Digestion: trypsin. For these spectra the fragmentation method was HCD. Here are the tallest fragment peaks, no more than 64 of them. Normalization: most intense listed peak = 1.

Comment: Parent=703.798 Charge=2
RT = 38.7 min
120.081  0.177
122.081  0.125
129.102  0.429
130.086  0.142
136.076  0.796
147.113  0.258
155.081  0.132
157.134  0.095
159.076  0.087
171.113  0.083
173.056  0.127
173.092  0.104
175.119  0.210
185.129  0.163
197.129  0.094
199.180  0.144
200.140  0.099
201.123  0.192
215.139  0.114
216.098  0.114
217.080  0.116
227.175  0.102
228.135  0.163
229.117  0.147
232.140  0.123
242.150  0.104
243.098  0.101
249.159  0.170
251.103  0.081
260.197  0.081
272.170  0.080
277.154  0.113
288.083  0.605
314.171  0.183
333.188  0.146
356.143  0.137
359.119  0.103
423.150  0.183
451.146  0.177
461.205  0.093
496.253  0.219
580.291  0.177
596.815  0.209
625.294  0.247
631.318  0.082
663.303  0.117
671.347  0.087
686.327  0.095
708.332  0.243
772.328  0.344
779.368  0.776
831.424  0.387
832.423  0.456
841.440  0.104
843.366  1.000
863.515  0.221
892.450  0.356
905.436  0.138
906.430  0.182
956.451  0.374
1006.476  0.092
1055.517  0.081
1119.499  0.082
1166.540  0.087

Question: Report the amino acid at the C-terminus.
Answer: R (arginine).

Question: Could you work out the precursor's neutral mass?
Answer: From (m/z − 1.00728) × 2 we get 1405.581 Da.

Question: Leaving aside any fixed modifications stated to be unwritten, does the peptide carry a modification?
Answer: Yes, the peptide is modified: oxidation on M7.

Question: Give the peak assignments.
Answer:
- 175.119: y1
- 232.140: y2
- 333.188: y3
- 496.253: y4
- 625.294: y5
- 772.328: y6
- 843.366: y7
- 956.451: y8
- 173.056: b2
- 288.083: b3
- 451.146: b4
- 708.332: y6-64
- 779.368: y7-64
- 892.450: y8-64
- 1055.517: y9-64
- 423.150: a4
- 461.205: int LAM(+15.99)E
- 136.076: imm Y

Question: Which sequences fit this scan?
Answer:
- DGDYLAM(+15.99)EYTGR: almost certain, 99%

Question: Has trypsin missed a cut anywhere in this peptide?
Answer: No site was missed.